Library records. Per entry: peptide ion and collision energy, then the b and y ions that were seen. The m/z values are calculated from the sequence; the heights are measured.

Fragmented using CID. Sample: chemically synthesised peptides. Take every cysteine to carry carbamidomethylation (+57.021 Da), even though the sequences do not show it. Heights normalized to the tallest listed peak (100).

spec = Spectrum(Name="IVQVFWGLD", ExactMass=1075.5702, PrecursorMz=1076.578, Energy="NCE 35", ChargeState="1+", mz_array=np.array([341.218, 440.287, 490.230, 587.355, 637.298, 736.366, 773.434, 830.456, 864.425, 943.540]), intensity_array=np.array([1, 2, 3, 11, 8, 4, 37, 27, 5, 100]), ann=["b(3)", "b(4)", "y(4)", "b(5)", "y(5)", "y(6)", "b(6)", "b(7)", "y(7)", "b(8)"])

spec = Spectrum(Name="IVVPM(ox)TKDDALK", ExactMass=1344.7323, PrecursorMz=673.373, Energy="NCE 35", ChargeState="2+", mz_array=np.array([213.160, 260.197, 312.228, 331.234, 446.261, 469.237, 517.763, 543.779, 561.288, 567.297, 600.321, 616.831, 657.364, 689.383, 790.430, 900.486, 937.466, 1015.513, 1034.519, 1086.550, 1133.587, 1199.634]), intensity_array=np.array([8, 1, 5, 6, 6, 3, 100, 2, 2, 45, 2, 2, 1, 2, 4, 5, 2, 7, 49, 3, 6, 5]), ann=["b(2)", "y(2)", "b(3)", "y(3)", "y(4)", "y(8)^2+", "y(9)^2+", "b(10)^2+", "y(5)", "y(10)^2+", "b(11)^2+", "y(11)^2+", "b(6)", "y(6)", "y(7)", "b(8)", "y(8)", "b(9)", "y(9)", "b(10)", "y(10)", "b(11)"])

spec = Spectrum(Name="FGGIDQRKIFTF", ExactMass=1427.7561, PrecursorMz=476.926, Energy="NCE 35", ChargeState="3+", mz_array=np.array([166.086, 205.097, 262.119, 267.134, 375.203, 387.698, 414.202, 470.274, 490.230, 508.288, 527.788, 581.822, 584.330, 612.840, 618.288, 632.346, 641.351]), intensity_array=np.array([3, 9, 5, 2, 2, 2, 1, 100, 17, 3, 9, 2, 4, 50, 1, 7, 77]), ann=["y(1)", "b(2)", "b(3)", "y(2)", "b(4)", "b(7)^2+", "y(3)", "y(7)^2+", "b(5)", "b(9)^2+", "y(8)^2+", "b(10)^2+", "y(9)^2+", "y(10)^2+", "b(6)", "b(11)^2+", "y(11)^2+"])

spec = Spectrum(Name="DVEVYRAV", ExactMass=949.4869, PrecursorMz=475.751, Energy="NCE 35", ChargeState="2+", mz_array=np.array([189.123, 215.103, 344.145, 345.224, 368.703, 381.693, 417.211, 418.237, 443.214, 508.288, 606.277, 607.356, 736.399, 762.378, 833.415]), intensity_array=np.array([10, 45, 39, 22, 23, 5, 21, 8, 51, 95, 10, 59, 100, 22, 16]), ann=["y(2)", "b(2)", "b(3)", "y(3)", "y(6)^2+", "b(6)^2+", "b(7)^2+", "y(7)^2+", "b(4)", "y(4)", "b(5)", "y(5)", "y(6)", "b(6)", "b(7)"])

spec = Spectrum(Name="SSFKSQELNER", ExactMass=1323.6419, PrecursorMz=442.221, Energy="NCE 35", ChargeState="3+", mz_array=np.array([175.071, 266.148, 304.162, 333.166, 394.698, 397.688, 418.204, 454.230, 502.262, 511.251, 531.289, 537.267, 575.772, 619.312, 660.331, 665.325, 794.368, 875.422]), intensity_array=np.array([16, 4, 6, 2, 2, 9, 29, 5, 13, 4, 13, 1, 100, 14, 6, 2, 7, 1]), ann=["b(2)", "y(4)^2+", "y(2)", "b(6)^2+", "y(6)^2+", "b(7)^2+", "y(3)", "b(8)^2+", "y(8)^2+", "b(9)^2+", "y(4)", "b(5)", "b(10)^2+", "y(10)^2+", "y(5)", "b(6)", "b(7)", "y(7)"])

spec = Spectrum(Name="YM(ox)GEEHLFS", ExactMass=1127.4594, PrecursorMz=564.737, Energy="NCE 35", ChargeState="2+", mz_array=np.array([253.118, 311.106, 366.202, 368.127, 382.139, 409.688, 438.681, 483.205, 497.170, 503.261, 512.216, 626.213, 632.304, 761.346, 763.272, 818.368, 876.356, 965.403, 1023.424]), intensity_array=np.array([16, 17, 1, 3, 5, 1, 27, 8, 25, 20, 100, 1, 7, 2, 10, 71, 36, 5, 5]), ann=["y(2)", "b(2)", "y(3)", "b(3)", "b(6)^2+", "y(7)^2+", "b(7)^2+", "y(8)^2+", "b(4)", "y(4)", "b(8)^2+", "b(5)", "y(5)", "y(6)", "b(6)", "y(7)", "b(7)", "y(8)", "b(8)"])

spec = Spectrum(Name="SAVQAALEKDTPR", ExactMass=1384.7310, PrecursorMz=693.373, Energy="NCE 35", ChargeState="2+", mz_array=np.array([258.145, 272.172, 373.219, 386.203, 429.738, 449.753, 457.241, 465.256, 488.246, 500.775, 507.267, 528.278, 564.804, 606.317, 614.338, 616.341, 641.362, 649.857, 745.384, 770.404, 858.468, 898.499, 929.505, 1000.542, 1013.526, 1114.574, 1128.601, 1211.627, 1227.669]), intensity_array=np.array([9, 16, 79, 6, 7, 3, 14, 6, 30, 9, 3, 15, 40, 3, 76, 58, 14, 12, 64, 14, 75, 3, 100, 81, 85, 16, 27, 3, 3]), ann=["b(3)", "y(2)", "y(3)", "b(4)", "y(7)^2+", "b(9)^2+", "b(5)", "y(8)^2+", "y(4)", "y(9)^2+", "b(10)^2+", "b(6)", "y(10)^2+", "b(12)^2+", "y(11)^2+", "y(5)", "b(7)", "y(12)^2+", "y(6)", "b(8)", "y(7)", "b(9)", "y(8)", "y(9)", "b(10)", "b(11)", "y(10)", "b(12)", "y(11)"])

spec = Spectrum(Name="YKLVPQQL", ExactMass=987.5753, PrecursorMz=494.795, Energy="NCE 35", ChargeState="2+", mz_array=np.array([260.160, 292.166, 405.250, 413.263, 429.248, 485.272, 504.318, 584.340, 697.424, 729.429, 857.488]), intensity_array=np.array([2, 4, 2, 1, 7, 100, 71, 3, 4, 2, 2]), ann=["y(2)", "b(2)", "b(3)", "y(7)^2+", "b(7)^2+", "y(4)", "b(4)", "y(5)", "y(6)", "b(6)", "b(7)"])

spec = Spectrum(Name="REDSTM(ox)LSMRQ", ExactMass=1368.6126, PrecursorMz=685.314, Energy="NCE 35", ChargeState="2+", mz_array=np.array([286.151, 303.178, 401.178, 434.218, 485.228, 488.210, 521.250, 534.228, 589.258, 612.279, 634.334, 736.293, 849.377, 882.417, 936.409, 969.449, 1067.450, 1084.476, 1213.519, 1223.551]), intensity_array=np.array([15, 2, 100, 3, 1, 5, 7, 1, 37, 50, 9, 6, 10, 3, 7, 72, 12, 9, 7, 6]), ann=["b(2)", "y(2)", "b(3)", "y(3)", "y(8)^2+", "b(4)", "y(4)", "b(9)^2+", "b(5)", "b(10)^2+", "y(5)", "b(6)", "b(7)", "y(7)", "b(8)", "y(8)", "b(9)", "y(9)", "y(10)", "b(10)"])